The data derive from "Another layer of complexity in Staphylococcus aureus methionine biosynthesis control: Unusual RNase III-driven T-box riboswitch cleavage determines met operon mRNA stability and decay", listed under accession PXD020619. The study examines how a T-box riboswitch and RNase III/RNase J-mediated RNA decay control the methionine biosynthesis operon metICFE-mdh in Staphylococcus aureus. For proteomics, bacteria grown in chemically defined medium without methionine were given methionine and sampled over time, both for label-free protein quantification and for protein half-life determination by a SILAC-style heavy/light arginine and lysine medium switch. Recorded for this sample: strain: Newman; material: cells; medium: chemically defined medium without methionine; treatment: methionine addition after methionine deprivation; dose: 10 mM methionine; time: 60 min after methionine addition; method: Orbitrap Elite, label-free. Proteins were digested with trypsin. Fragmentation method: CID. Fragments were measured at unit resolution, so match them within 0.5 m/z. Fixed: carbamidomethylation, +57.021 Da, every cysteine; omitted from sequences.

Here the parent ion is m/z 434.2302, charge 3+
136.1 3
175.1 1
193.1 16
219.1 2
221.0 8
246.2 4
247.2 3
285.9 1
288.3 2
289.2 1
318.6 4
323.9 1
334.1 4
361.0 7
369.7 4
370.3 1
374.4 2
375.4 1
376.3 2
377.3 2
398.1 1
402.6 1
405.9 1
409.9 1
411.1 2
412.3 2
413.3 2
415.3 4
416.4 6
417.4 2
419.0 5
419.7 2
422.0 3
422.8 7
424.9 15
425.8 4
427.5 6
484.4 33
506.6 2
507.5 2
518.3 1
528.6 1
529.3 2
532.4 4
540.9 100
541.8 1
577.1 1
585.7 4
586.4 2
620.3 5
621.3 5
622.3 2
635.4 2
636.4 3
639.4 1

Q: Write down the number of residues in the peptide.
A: 11 residues.

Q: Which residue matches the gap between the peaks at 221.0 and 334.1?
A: gap=113.1; residue=leucine or isoleucine (L/I); residue mass=113.1

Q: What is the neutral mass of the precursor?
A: 1299.669 Da, calculated as (m/z − 1.00728) × 3.

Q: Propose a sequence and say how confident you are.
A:
1. GYLNDQGIHKR (very high, 99%)

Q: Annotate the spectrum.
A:
y9²⁺: 540.9
y8²⁺: 484.4
a2: 193.1
b2: 221.0
y7²⁺: 427.5
b3: 334.1
y6²⁺: 369.7
imm Y: 136.1

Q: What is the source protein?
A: DNA polymerase III PolC-type (polC, A6QGG4), residues 1011 to 1021.

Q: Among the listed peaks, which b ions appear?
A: b2 and b3.

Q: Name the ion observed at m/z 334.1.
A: The peak at m/z 334.1 comes from b3, that is, the first 3 residues (GYL), charge 1+.